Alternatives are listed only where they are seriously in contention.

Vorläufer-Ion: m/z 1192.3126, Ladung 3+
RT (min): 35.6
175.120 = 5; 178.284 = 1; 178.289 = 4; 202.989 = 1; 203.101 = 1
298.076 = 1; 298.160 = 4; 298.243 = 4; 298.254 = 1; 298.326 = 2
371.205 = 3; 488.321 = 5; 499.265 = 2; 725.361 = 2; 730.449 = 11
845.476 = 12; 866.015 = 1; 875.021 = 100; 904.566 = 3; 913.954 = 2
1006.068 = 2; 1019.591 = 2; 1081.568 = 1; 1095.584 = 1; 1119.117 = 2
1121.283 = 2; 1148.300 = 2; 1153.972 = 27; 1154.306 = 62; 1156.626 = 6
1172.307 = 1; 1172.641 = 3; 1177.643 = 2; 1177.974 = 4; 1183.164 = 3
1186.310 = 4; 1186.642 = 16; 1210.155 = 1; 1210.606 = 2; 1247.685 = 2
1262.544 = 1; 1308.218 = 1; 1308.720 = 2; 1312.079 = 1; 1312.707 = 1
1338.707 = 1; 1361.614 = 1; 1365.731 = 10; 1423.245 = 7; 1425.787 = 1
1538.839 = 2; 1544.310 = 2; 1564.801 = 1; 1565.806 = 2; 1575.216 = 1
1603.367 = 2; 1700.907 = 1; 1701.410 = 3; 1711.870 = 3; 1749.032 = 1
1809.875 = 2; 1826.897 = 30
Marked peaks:
175.120,y1
488.321,y4
730.449,y6
845.476,y7
1156.626,y10
1749.032,y15
875.021,y15++
1006.068,y17++
1119.117,y19++
1183.164,y20++
1247.685,y21++
1538.839,y26++
1153.972,y29+++
371.205,b3
499.265,b4
725.361,b6
1081.568,b9
1210.606,b10
1338.707,b11
1564.801,b13
1711.870,b14
1826.897,b15
913.954,b15++
1210.155,b20++
1308.218,b22++
1365.731,b23++
1423.245,b24++
1544.310,b26++
1700.907,b29++
866.015,y15-H2O++
1809.875,b15-NH3
1186.310,precursor-H2O+++
1186.642,precursor-NH3+++
1154.306,y29+++ 13C
1308.720,b22++ 13C
1565.806,b13 13C
1701.410,b29++ 13C
Likeliest peptide: DVRQPEVKEEKPEFDPILLRPVDDLELTVR (confident)
Modifications: none; Elemental formula: C159H260N42O51; Calculated monoisotopic mass: 3573.9043 Da; Matched intensity: 88%; Backbone bonds with an ion: 16 of 29; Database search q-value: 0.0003; Source protein: DNA-directed RNA polymerase subunit alpha (rpoA, P0A7Z6); Species: Escherichia coli; Measured neutral mass: 3573.916 Da; Order taken from the database: V2-R3, P5-E6, V7-E9, P12-E13, P16-R20, P21-V22, L25-E26, L27-V29

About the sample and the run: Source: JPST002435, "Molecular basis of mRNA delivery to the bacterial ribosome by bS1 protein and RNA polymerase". The origin of the sample is Escherichia coli. Recorded for this sample: fraction: peptide SEC fraction 5. Cleaved with trypsin. Precursors were fragmented using HCD; instrument: Orbitrap Fusion Lumos.